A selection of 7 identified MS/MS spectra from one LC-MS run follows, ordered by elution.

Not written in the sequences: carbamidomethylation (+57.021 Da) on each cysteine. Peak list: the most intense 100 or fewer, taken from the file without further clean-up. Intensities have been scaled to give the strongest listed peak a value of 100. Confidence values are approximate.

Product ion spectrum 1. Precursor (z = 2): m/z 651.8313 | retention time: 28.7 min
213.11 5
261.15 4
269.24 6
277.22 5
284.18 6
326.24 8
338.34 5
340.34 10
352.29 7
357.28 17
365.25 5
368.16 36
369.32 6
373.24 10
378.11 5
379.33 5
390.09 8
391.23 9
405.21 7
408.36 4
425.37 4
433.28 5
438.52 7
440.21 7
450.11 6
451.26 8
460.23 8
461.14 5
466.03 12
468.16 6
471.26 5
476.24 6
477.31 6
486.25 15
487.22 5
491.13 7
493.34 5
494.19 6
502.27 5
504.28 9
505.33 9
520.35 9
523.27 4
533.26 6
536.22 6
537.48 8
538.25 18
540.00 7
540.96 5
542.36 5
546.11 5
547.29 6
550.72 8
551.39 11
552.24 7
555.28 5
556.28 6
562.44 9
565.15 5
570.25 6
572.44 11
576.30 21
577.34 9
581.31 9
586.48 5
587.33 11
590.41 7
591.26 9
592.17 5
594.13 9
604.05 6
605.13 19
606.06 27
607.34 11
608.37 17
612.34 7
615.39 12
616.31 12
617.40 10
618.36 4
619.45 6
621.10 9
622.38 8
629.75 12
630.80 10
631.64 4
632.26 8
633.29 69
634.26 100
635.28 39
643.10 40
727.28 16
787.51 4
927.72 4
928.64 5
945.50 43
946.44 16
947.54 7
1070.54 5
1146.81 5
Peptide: AERPASNTATAGR as its M+1 isotope
How sure: fairly confident
Close rivals: AERPASN[Deamidated]TATAGR, doubtful
Either deamidation, or the instrument picked a heavier isotope.
Marked peaks (top candidate): 340.34: b3-NH3, 357.28: b3, 551.39: y11++, 576.30: y6, 577.34: y6 13C, 612.34: b6, 945.50: y10, 946.44: y10 13C, 1070.54: b11

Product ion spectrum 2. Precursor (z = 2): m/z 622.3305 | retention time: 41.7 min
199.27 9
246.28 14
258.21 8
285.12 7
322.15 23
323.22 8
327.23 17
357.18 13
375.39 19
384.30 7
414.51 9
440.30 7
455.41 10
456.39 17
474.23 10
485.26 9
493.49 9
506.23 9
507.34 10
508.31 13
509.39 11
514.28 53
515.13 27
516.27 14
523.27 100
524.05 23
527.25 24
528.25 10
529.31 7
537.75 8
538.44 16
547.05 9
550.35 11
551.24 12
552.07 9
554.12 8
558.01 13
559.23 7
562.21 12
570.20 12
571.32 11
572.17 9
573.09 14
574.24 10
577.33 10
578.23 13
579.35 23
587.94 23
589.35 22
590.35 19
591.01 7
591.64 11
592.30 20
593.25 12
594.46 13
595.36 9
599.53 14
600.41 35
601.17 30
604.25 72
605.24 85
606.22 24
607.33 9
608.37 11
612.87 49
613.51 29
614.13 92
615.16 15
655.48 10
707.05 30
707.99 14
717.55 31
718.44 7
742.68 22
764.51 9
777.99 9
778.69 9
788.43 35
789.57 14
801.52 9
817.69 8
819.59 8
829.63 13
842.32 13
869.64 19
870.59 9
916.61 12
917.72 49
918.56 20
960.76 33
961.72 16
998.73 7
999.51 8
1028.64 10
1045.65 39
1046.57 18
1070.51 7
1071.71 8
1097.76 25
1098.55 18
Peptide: VVQEAQDVEVK
How sure: confident
Marked peaks: 199.27: b2, 246.28: y2, 327.23: b3, 375.39: y3, 456.39: b4, 474.23: y4, 523.27: y9++, 527.25: b5, 528.25: b5 13C, 573.09: y10++, 589.35: y5, 612.87: p-H2O++, 655.48: b6, 717.55: y6, 718.44: y6 13C, 788.43: y7, 789.57: y7 13C, 869.64: b8, 870.59: b8 13C, 917.72: y8, 918.56: y8 13C, 998.73: b9, 1045.65: y9, 1046.57: y9 13C, 1097.76: b10

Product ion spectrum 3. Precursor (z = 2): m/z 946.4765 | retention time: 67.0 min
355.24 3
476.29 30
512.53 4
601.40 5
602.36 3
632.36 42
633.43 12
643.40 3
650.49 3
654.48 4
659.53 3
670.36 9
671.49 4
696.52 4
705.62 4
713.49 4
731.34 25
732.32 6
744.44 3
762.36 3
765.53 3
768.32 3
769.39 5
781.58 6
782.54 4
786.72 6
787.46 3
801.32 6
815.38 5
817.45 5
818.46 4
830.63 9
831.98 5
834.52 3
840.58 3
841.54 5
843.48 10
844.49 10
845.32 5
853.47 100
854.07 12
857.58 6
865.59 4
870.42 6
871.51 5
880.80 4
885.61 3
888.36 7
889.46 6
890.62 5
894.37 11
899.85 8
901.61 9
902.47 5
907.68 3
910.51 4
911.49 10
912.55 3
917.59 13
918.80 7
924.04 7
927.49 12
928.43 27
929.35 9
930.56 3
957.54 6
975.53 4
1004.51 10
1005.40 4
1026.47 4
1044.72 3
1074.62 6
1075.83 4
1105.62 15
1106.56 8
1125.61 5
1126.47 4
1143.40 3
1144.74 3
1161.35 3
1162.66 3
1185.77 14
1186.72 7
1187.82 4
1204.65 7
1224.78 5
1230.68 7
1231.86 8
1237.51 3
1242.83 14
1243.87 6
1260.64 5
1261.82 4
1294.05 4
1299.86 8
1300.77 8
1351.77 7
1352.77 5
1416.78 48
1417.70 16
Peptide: SVPEQFVTSSVVRPDSAS
How sure: confident
Marked peaks: 476.29: y5, 632.36: y6, 633.43: y6 13C, 670.36: b6-H2O, 713.49: y7-H2O, 731.34: y7, 732.32: y7 13C, 769.39: b7-H2O, 787.46: b7, 830.63: y8, 853.47: y16++, 870.42: b8-H2O, 917.59: y9, 957.54: b9-H2O, 975.53: b9, 1004.51: y10, 1005.40: y10 13C, 1105.62: y11, 1106.56: y11 13C, 1204.65: y12, 1242.83: b12-H2O, 1243.87: b12-H2O 13C, 1260.64: b12, 1261.82: b12 13C, 1351.77: y13, 1352.77: y13 13C, 1416.78: b13, 1417.70: b13 13C

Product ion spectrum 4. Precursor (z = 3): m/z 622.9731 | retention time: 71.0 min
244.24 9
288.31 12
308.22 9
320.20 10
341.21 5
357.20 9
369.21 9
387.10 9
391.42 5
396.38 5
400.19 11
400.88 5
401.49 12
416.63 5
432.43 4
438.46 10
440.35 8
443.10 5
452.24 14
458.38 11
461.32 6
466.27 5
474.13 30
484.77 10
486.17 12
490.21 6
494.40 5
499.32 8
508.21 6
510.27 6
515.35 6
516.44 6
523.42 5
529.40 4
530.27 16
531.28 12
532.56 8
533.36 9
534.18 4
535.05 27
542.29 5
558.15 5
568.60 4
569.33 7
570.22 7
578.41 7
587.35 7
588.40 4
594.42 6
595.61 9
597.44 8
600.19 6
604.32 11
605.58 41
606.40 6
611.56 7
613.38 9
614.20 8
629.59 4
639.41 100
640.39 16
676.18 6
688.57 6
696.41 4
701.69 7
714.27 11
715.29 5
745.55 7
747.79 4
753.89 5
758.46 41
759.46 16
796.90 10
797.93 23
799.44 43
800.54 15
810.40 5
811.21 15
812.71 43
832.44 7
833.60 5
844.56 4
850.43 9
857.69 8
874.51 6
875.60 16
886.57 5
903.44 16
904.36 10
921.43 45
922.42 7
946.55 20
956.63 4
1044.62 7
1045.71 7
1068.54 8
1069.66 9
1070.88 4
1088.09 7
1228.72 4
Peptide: FVNATTDTAFCPANLPK
How sure: confident
Marked peaks: 244.24: y2, 320.20: y6++, 357.20: y3, 400.19: y7++, 452.24: b9-H2O++, 474.13: y8++, 515.35: b5-H2O, 533.36: b5, 535.05: b10++, 542.29: y5, 639.41: y6, 640.39: y6 13C, 753.89: y14++, 799.44: y7, 800.54: y7 13C, 811.21: y15++, 812.71: b15++, 850.43: b8, 903.44: b9-H2O, 904.36: b9-H2O 13C, 921.43: b9, 922.42: b9 13C, 946.55: y8, 1068.54: b10

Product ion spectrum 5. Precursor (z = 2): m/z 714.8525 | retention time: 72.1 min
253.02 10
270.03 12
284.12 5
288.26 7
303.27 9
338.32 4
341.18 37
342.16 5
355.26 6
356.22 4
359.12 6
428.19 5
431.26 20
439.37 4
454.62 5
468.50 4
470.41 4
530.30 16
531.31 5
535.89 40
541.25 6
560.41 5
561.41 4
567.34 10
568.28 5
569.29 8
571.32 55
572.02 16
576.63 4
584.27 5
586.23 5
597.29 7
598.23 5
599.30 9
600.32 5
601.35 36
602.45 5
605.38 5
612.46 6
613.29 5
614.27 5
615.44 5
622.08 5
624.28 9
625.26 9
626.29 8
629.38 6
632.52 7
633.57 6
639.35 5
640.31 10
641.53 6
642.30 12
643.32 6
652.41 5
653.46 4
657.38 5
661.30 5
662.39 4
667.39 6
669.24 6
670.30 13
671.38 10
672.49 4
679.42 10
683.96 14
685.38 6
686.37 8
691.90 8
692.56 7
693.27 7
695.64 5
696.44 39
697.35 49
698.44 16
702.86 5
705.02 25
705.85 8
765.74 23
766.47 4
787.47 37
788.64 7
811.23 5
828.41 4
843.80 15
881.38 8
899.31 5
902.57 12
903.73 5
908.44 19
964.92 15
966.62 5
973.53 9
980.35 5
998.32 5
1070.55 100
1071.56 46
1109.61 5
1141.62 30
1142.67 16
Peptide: WTAPADWAVQGAR
How sure: confident
Marked peaks: 288.26: b2, 303.27: y3, 341.18: b3-H2O, 359.12: b3, 428.19: a4, 431.26: y4, 530.30: y5, 531.31: y5 13C, 535.89: y10++, 571.32: y11++, 601.35: y6, 602.45: y6 13C, 614.27: a6, 624.28: b6-H2O, 642.30: b6, 643.32: b6 13C, 787.47: y7, 788.64: y7 13C, 828.41: b7, 881.38: b8-H2O, 902.57: y8, 903.73: y8 13C, 973.53: y9, 1070.55: y10, 1071.56: y10 13C, 1109.61: b10-NH3, 1141.62: y11, 1142.67: y11 13C

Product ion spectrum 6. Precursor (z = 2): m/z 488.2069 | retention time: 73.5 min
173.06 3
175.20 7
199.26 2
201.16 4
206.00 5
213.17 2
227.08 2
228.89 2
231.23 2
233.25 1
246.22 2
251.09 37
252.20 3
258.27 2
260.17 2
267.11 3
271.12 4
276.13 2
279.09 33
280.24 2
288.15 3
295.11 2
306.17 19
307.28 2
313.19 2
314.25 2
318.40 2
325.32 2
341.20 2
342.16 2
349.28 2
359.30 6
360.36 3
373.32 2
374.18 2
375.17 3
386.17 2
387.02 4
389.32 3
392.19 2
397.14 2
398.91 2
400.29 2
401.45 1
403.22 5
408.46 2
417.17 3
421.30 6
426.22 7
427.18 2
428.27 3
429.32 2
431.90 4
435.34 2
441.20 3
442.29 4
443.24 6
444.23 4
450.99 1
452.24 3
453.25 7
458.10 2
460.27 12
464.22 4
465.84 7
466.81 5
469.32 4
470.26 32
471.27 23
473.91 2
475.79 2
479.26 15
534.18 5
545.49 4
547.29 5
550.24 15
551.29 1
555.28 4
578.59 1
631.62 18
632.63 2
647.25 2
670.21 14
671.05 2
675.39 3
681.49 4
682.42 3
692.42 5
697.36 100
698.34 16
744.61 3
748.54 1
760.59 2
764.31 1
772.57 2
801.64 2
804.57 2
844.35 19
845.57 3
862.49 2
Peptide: MFFEDMR
How sure: confident
Marked peaks: 175.20: y1, 251.09: a2, 279.09: b2, 288.15: y2-H2O, 306.17: y2, 403.22: y3-H2O, 421.30: y3, 426.22: b3, 427.18: b3 13C, 479.26: p-H2O++, 550.24: y4, 551.29: y4 13C, 555.28: b4, 670.21: b5, 671.05: b5 13C, 697.36: y5, 698.34: y5 13C, 844.35: y6

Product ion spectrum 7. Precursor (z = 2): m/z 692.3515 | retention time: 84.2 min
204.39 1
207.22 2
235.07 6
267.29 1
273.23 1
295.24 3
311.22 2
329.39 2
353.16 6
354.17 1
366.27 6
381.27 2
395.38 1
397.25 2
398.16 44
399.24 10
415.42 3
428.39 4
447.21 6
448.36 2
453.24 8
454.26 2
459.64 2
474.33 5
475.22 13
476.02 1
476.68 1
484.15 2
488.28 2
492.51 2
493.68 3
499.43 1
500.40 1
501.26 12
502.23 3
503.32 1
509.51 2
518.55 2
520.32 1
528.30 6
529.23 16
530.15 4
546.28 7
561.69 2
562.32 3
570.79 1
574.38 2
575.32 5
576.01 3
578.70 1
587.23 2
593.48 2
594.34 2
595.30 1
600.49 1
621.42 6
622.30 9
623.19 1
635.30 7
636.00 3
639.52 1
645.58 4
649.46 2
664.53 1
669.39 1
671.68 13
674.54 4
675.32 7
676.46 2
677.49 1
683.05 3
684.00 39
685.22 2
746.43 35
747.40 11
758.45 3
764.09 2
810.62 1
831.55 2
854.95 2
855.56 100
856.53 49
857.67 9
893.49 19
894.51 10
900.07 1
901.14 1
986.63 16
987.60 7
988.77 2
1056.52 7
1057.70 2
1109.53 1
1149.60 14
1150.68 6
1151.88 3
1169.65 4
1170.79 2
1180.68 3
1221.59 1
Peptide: YAYMPIADALAGK
How sure: confident
Marked peaks: 235.07: b2, 398.16: b3, 399.24: b3 13C, 428.39: y9++, 501.26: a4, 529.23: b4, 530.15: b4 13C, 574.38: y6, 575.32: y11++, 758.45: y8, 855.56: y9, 856.53: y9 13C, 986.63: y10, 987.60: y10 13C, 1149.60: y11, 1150.68: y11 13C, 1180.68: b11

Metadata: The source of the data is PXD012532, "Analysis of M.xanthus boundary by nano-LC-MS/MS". Taxonomy: Myxococcus xanthus DK 1622. Proteomics of Myxococcus xanthus colony boundaries formed between wild-type DK1622 and the incompatible immunity mutant ΔMXAN_0049 on agar plates. Cells from the boundary zone are compared with cells from non-boundary interaction zones (DK1622 against DK1622 and ΔMXAN_0049 against ΔMXAN_0049), with three biological replicates each. Experimental condition: strain: DK1622; material: colony cells from interaction zone; medium: CTT agar (1.5%); pairing: wild type with wild type (non-boundary); genotype: wild type. Digested with trypsin. These are CID spectra acquired on LTQ Orbitrap Velos. Fragment tolerance: 0.5 m/z.